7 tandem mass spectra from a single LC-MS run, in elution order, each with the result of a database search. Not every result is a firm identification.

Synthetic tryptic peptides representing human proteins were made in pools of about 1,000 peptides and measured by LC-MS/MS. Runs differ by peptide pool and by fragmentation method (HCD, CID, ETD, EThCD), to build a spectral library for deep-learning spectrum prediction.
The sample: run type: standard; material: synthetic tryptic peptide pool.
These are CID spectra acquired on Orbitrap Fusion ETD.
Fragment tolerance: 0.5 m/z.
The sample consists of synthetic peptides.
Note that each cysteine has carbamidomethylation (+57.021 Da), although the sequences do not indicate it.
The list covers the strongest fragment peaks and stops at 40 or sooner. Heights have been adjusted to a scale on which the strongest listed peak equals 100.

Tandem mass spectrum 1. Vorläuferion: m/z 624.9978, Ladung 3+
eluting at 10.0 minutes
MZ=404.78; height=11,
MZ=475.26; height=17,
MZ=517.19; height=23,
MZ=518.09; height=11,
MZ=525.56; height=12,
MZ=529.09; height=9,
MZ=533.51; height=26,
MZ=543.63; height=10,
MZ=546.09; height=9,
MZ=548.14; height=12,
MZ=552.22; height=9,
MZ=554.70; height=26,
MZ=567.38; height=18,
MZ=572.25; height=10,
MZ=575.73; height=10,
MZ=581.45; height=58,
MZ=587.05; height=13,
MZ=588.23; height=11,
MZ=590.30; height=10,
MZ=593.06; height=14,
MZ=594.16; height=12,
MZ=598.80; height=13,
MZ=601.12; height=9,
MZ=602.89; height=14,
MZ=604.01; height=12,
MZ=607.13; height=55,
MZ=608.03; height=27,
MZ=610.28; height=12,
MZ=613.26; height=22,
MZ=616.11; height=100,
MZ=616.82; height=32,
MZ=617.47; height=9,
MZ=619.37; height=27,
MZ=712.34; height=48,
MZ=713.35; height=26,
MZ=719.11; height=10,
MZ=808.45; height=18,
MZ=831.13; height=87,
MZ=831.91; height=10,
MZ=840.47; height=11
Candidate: LVSHRSQPQQPSQPQR, 0.90
Peak identities:
MZ=404.78; height=11; id=b7^2+,
MZ=475.26; height=17; id=none,
MZ=517.19; height=23; id=b9^2+,
MZ=518.09; height=11; id=none,
MZ=525.56; height=12; id=none,
MZ=529.09; height=9; id=none,
MZ=533.51; height=26; id=y9^2+,
MZ=543.63; height=10; id=none,
MZ=546.09; height=9; id=none,
MZ=548.14; height=12; id=none,
MZ=552.22; height=9; id=none,
MZ=554.70; height=26; id=none,
MZ=567.38; height=18; id=none,
MZ=572.25; height=10; id=none,
MZ=575.73; height=10; id=none,
MZ=581.45; height=58; id=b10^2+,
MZ=587.05; height=13; id=none,
MZ=588.23; height=11; id=none,
MZ=590.30; height=10; id=none,
MZ=593.06; height=14; id=none,
MZ=594.16; height=12; id=none,
MZ=598.80; height=13; id=none,
MZ=601.12; height=9; id=none,
MZ=602.89; height=14; id=none,
MZ=604.01; height=12; id=none,
MZ=607.13; height=55; id=none,
MZ=608.03; height=27; id=none,
MZ=610.28; height=12; id=none,
MZ=613.26; height=22; id=none,
MZ=616.11; height=100; id=none,
MZ=616.82; height=32; id=none,
MZ=617.47; height=9; id=none,
MZ=619.37; height=27; id=none,
MZ=712.34; height=48; id=y6,
MZ=713.35; height=26; id=y6 isotope,
MZ=719.11; height=10; id=y12^2+,
MZ=808.45; height=18; id=b7,
MZ=831.13; height=87; id=y14^2+,
MZ=831.91; height=10; id=none,
MZ=840.47; height=11; id=y7

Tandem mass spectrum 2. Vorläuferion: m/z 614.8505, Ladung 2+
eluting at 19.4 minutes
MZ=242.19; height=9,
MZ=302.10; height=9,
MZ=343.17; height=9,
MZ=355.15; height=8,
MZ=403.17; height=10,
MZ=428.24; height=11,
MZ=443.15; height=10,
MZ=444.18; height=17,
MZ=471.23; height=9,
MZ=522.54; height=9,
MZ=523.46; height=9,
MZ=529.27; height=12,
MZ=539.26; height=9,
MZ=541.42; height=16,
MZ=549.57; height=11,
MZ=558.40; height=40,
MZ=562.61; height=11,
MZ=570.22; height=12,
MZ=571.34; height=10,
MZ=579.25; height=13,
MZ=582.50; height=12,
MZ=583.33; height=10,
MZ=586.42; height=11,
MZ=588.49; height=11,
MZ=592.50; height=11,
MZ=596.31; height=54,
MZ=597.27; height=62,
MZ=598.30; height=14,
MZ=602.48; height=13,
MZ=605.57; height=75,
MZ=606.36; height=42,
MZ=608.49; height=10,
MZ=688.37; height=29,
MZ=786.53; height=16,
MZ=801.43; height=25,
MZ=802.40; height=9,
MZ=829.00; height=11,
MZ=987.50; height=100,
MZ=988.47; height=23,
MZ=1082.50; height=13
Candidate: IKGEIGNQLEK, 0.99
Peak identities:
MZ=242.19; height=9; id=b2,
MZ=302.10; height=9; id=none,
MZ=343.17; height=9; id=none,
MZ=355.15; height=8; id=none,
MZ=403.17; height=10; id=none,
MZ=428.24; height=11; id=b4,
MZ=443.15; height=10; id=none,
MZ=444.18; height=17; id=none,
MZ=471.23; height=9; id=none,
MZ=522.54; height=9; id=none,
MZ=523.46; height=9; id=none,
MZ=529.27; height=12; id=none,
MZ=539.26; height=9; id=none,
MZ=541.42; height=16; id=b5,
MZ=549.57; height=11; id=none,
MZ=558.40; height=40; id=y10^2+,
MZ=562.61; height=11; id=none,
MZ=570.22; height=12; id=none,
MZ=571.34; height=10; id=none,
MZ=579.25; height=13; id=none,
MZ=582.50; height=12; id=none,
MZ=583.33; height=10; id=none,
MZ=586.42; height=11; id=none,
MZ=588.49; height=11; id=none,
MZ=592.50; height=11; id=none,
MZ=596.31; height=54; id=none,
MZ=597.27; height=62; id=none,
MZ=598.30; height=14; id=none,
MZ=602.48; height=13; id=none,
MZ=605.57; height=75; id=precursor-H2O^2+,
MZ=606.36; height=42; id=none,
MZ=608.49; height=10; id=none,
MZ=688.37; height=29; id=y6,
MZ=786.53; height=16; id=none,
MZ=801.43; height=25; id=y7,
MZ=802.40; height=9; id=y7 isotope,
MZ=829.00; height=11; id=none,
MZ=987.50; height=100; id=y9,
MZ=988.47; height=23; id=y9 isotope,
MZ=1082.50; height=13; id=b10

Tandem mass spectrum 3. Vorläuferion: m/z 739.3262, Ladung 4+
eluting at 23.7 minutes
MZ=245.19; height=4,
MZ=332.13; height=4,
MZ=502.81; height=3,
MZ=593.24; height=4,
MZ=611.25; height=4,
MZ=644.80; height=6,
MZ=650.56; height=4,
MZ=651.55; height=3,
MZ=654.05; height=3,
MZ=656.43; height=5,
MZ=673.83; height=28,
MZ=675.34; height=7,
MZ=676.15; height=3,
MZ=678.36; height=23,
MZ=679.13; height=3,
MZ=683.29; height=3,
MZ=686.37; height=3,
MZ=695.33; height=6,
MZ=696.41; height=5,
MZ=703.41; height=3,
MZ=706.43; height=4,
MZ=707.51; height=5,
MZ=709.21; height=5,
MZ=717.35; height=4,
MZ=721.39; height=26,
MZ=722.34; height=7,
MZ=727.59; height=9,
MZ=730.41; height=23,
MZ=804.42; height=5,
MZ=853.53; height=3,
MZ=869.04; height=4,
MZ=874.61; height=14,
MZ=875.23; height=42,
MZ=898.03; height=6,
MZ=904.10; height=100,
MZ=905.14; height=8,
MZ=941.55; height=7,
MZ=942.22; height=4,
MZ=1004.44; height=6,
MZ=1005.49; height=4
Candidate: MLSPDQAADSDHPSSAHSDPESLGGTDTK at M+1, 0.90
Peak identities:
MZ=245.19; height=4; id=b2,
MZ=332.13; height=4; id=b3,
MZ=502.81; height=3; id=y10^2+,
MZ=593.24; height=4; id=none,
MZ=611.25; height=4; id=none,
MZ=644.80; height=6; id=none,
MZ=650.56; height=4; id=none,
MZ=651.55; height=3; id=none,
MZ=654.05; height=3; id=none,
MZ=656.43; height=5; id=none,
MZ=673.83; height=28; id=none,
MZ=675.34; height=7; id=none,
MZ=676.15; height=3; id=none,
MZ=678.36; height=23; id=none,
MZ=679.13; height=3; id=none,
MZ=683.29; height=3; id=none,
MZ=686.37; height=3; id=none,
MZ=695.33; height=6; id=none,
MZ=696.41; height=5; id=none,
MZ=703.41; height=3; id=none,
MZ=706.43; height=4; id=none,
MZ=707.51; height=5; id=none,
MZ=709.21; height=5; id=none,
MZ=717.35; height=4; id=none,
MZ=721.39; height=26; id=none,
MZ=722.34; height=7; id=none,
MZ=727.59; height=9; id=none,
MZ=730.41; height=23; id=none,
MZ=804.42; height=5; id=none,
MZ=853.53; height=3; id=none,
MZ=869.04; height=4; id=none,
MZ=874.61; height=14; id=b17^2+,
MZ=875.23; height=42; id=none,
MZ=898.03; height=6; id=none,
MZ=904.10; height=100; id=y27^3+,
MZ=905.14; height=8; id=none,
MZ=941.55; height=7; id=none,
MZ=942.22; height=4; id=none,
MZ=1004.44; height=6; id=none,
MZ=1005.49; height=4; id=none

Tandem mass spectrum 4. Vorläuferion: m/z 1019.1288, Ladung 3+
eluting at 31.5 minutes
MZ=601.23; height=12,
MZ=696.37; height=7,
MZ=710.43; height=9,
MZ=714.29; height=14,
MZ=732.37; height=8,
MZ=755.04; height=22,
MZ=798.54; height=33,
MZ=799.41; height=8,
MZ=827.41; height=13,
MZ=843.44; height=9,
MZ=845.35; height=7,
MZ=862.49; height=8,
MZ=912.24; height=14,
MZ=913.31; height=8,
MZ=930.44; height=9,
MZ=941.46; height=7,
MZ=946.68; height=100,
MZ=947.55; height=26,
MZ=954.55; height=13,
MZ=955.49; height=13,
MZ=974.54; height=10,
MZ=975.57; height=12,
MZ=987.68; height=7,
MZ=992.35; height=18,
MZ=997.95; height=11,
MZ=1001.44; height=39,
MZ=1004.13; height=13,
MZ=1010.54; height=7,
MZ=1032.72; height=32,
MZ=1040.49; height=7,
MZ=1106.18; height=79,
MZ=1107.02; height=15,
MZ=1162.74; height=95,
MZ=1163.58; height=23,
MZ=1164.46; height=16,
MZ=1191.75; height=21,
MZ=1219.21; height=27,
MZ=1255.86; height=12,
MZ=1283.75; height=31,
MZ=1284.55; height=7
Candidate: ESSGEEIIM[Oxidation]GDPAQSPESKDSTEMSLER, 0.90
Peak identities:
MZ=601.23; height=12; id=b6-H2O,
MZ=696.37; height=7; id=none,
MZ=710.43; height=9; id=none,
MZ=714.29; height=14; id=b7-H2O,
MZ=732.37; height=8; id=b7,
MZ=755.04; height=22; id=y13^2+,
MZ=798.54; height=33; id=y14^2+,
MZ=799.41; height=8; id=none,
MZ=827.41; height=13; id=b8-H2O,
MZ=843.44; height=9; id=none,
MZ=845.35; height=7; id=b8,
MZ=862.49; height=8; id=y15^2+,
MZ=912.24; height=14; id=none,
MZ=913.31; height=8; id=none,
MZ=930.44; height=9; id=none,
MZ=941.46; height=7; id=none,
MZ=946.68; height=100; id=y17^2+,
MZ=947.55; height=26; id=none,
MZ=954.55; height=13; id=none,
MZ=955.49; height=13; id=none,
MZ=974.54; height=10; id=b9-H2O,
MZ=975.57; height=12; id=none,
MZ=987.68; height=7; id=none,
MZ=992.35; height=18; id=b9,
MZ=997.95; height=11; id=none,
MZ=1001.44; height=39; id=none,
MZ=1004.13; height=13; id=y18^2+,
MZ=1010.54; height=7; id=none,
MZ=1032.72; height=32; id=y19^2+,
MZ=1040.49; height=7; id=none,
MZ=1106.18; height=79; id=y20^2+,
MZ=1107.02; height=15; id=none,
MZ=1162.74; height=95; id=y21^2+,
MZ=1163.58; height=23; id=none,
MZ=1164.46; height=16; id=none,
MZ=1191.75; height=21; id=none,
MZ=1219.21; height=27; id=y22^2+,
MZ=1255.86; height=12; id=none,
MZ=1283.75; height=31; id=y23^2+,
MZ=1284.55; height=7; id=none

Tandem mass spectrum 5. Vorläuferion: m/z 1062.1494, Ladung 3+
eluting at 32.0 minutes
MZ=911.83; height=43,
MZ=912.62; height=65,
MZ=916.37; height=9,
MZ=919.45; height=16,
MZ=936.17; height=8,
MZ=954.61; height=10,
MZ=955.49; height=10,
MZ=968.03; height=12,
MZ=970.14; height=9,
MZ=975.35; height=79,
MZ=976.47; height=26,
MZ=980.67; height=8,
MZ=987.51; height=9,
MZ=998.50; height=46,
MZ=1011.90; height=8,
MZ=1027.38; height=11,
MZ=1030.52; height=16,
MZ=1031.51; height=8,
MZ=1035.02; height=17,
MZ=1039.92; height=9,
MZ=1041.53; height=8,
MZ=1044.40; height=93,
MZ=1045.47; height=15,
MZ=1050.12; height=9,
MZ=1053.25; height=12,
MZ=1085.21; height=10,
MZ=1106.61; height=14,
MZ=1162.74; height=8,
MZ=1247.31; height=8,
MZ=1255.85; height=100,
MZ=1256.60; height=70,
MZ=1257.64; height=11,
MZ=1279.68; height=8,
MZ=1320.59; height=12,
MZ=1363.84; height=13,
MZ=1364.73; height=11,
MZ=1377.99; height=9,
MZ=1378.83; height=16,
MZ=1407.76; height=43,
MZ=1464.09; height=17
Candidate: EQISSEPEDFAQ[Deamidated]PGDVYSQRDVTGTGENK, 0.35 / EQISSEPEDFAQPGDVYSQ[Deamidated]RDVTGTGENK, 0.25 / EQISSEPEDFAQPGDVYSQRDVTGTGEN[Deamidated]K, 0.20
Peak identities for the leading candidate:
MZ=911.83; height=43; id=y17^2+,
MZ=912.62; height=65; id=none,
MZ=916.37; height=9; id=none,
MZ=919.45; height=16; id=none,
MZ=936.17; height=8; id=none,
MZ=954.61; height=10; id=none,
MZ=955.49; height=10; id=none,
MZ=968.03; height=12; id=none,
MZ=970.14; height=9; id=none,
MZ=975.35; height=79; id=none,
MZ=976.47; height=26; id=none,
MZ=980.67; height=8; id=none,
MZ=987.51; height=9; id=none,
MZ=998.50; height=46; id=none,
MZ=1011.90; height=8; id=y19^2+,
MZ=1027.38; height=11; id=none,
MZ=1030.52; height=16; id=none,
MZ=1031.51; height=8; id=none,
MZ=1035.02; height=17; id=none,
MZ=1039.92; height=9; id=none,
MZ=1041.53; height=8; id=none,
MZ=1044.40; height=93; id=none,
MZ=1045.47; height=15; id=none,
MZ=1050.12; height=9; id=none,
MZ=1053.25; height=12; id=none,
MZ=1085.21; height=10; id=none,
MZ=1106.61; height=14; id=none,
MZ=1162.74; height=8; id=none,
MZ=1247.31; height=8; id=none,
MZ=1255.85; height=100; id=y23^2+,
MZ=1256.60; height=70; id=none,
MZ=1257.64; height=11; id=none,
MZ=1279.68; height=8; id=none,
MZ=1320.59; height=12; id=y24^2+,
MZ=1363.84; height=13; id=none,
MZ=1364.73; height=11; id=none,
MZ=1377.99; height=9; id=none,
MZ=1378.83; height=16; id=none,
MZ=1407.76; height=43; id=y26^2+,
MZ=1464.09; height=17; id=y27^2+

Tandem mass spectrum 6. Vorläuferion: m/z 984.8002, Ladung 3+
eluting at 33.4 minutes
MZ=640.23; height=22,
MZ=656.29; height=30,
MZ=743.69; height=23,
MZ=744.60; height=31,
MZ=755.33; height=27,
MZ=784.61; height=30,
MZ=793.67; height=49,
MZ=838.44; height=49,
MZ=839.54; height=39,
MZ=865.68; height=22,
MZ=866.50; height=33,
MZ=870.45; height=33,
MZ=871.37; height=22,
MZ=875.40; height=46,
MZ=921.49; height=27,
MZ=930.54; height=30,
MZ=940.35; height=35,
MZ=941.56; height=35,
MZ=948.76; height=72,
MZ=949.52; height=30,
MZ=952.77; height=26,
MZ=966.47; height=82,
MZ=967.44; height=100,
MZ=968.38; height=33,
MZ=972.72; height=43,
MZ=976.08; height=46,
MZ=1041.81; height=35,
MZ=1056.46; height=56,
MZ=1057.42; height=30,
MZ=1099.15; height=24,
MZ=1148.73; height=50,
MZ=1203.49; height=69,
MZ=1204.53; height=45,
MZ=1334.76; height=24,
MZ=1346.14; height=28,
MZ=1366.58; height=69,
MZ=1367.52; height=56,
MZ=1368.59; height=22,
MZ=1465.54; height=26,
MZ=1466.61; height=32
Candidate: AVGGEKDPPPPGTQGVVYFADDDNTYSR, 0.90
Peak identities:
MZ=640.23; height=22; id=y5 or b7-NH3,
MZ=656.29; height=30; id=none,
MZ=743.69; height=23; id=none,
MZ=744.60; height=31; id=b16^2+,
MZ=755.33; height=27; id=y6,
MZ=784.61; height=30; id=none,
MZ=793.67; height=49; id=none,
MZ=838.44; height=49; id=none,
MZ=839.54; height=39; id=none,
MZ=865.68; height=22; id=none,
MZ=866.50; height=33; id=none,
MZ=870.45; height=33; id=y7,
MZ=871.37; height=22; id=y7 isotope,
MZ=875.40; height=46; id=y15^2+ or b18^2+,
MZ=921.49; height=27; id=none,
MZ=930.54; height=30; id=b10-H2O,
MZ=940.35; height=35; id=none,
MZ=941.56; height=35; id=none,
MZ=948.76; height=72; id=none,
MZ=949.52; height=30; id=none,
MZ=952.77; height=26; id=none,
MZ=966.47; height=82; id=none,
MZ=967.44; height=100; id=none,
MZ=968.38; height=33; id=none,
MZ=972.72; height=43; id=none,
MZ=976.08; height=46; id=none,
MZ=1041.81; height=35; id=none,
MZ=1056.46; height=56; id=y9,
MZ=1057.42; height=30; id=y9 isotope,
MZ=1099.15; height=24; id=none,
MZ=1148.73; height=50; id=y21^2+,
MZ=1203.49; height=69; id=y10,
MZ=1204.53; height=45; id=y10 isotope,
MZ=1334.76; height=24; id=y24^2+,
MZ=1346.14; height=28; id=b26^2+,
MZ=1366.58; height=69; id=y11,
MZ=1367.52; height=56; id=y11 isotope,
MZ=1368.59; height=22; id=none,
MZ=1465.54; height=26; id=y12,
MZ=1466.61; height=32; id=none

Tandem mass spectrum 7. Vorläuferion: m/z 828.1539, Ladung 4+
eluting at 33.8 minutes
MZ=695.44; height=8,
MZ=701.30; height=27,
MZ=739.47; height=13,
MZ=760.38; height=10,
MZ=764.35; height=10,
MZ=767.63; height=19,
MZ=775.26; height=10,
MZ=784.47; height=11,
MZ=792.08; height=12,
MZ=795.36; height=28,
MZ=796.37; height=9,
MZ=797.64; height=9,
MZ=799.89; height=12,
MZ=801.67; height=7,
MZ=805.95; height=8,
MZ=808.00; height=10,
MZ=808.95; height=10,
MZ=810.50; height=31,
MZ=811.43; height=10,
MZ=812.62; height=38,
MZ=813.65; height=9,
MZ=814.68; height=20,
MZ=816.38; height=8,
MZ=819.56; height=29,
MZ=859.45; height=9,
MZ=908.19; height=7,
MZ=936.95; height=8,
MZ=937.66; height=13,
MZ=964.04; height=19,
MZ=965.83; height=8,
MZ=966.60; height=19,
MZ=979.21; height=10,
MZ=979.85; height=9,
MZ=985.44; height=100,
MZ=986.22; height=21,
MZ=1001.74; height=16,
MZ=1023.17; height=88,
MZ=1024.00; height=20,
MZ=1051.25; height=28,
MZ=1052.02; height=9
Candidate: DQLGSSFHSHLPELHM[Oxidation]FQTQ[Deamidated]GKIGNQVEK, 0.20 / DQLGSSFHSHLPELHM[Oxidation]FQTQGKIGNQ[Deamidated]VEK, 0.20 / DQLGSSFHSHLPELHM[Oxidation]FQ[Deamidated]TQGKIGNQVEK, 0.20 / DQLGSSFHSHLPELHM[Oxidation]FQTQGKIGN[Deamidated]QVEK, 0.20
Peak identities for the leading candidate:
MZ=695.44; height=8; id=none,
MZ=701.30; height=27; id=none,
MZ=739.47; height=13; id=none,
MZ=760.38; height=10; id=none,
MZ=764.35; height=10; id=none,
MZ=767.63; height=19; id=none,
MZ=775.26; height=10; id=none,
MZ=784.47; height=11; id=none,
MZ=792.08; height=12; id=none,
MZ=795.36; height=28; id=none,
MZ=796.37; height=9; id=none,
MZ=797.64; height=9; id=none,
MZ=799.89; height=12; id=none,
MZ=801.67; height=7; id=none,
MZ=805.95; height=8; id=none,
MZ=808.00; height=10; id=none,
MZ=808.95; height=10; id=none,
MZ=810.50; height=31; id=none,
MZ=811.43; height=10; id=none,
MZ=812.62; height=38; id=y14^2+,
MZ=813.65; height=9; id=none,
MZ=814.68; height=20; id=none,
MZ=816.38; height=8; id=none,
MZ=819.56; height=29; id=none,
MZ=859.45; height=9; id=none,
MZ=908.19; height=7; id=none,
MZ=936.95; height=8; id=none,
MZ=937.66; height=13; id=none,
MZ=964.04; height=19; id=none,
MZ=965.83; height=8; id=none,
MZ=966.60; height=19; id=none,
MZ=979.21; height=10; id=none,
MZ=979.85; height=9; id=none,
MZ=985.44; height=100; id=y26^3+,
MZ=986.22; height=21; id=none,
MZ=1001.74; height=16; id=none,
MZ=1023.17; height=88; id=y27^3+,
MZ=1024.00; height=20; id=none,
MZ=1051.25; height=28; id=y18^2+,
MZ=1052.02; height=9; id=none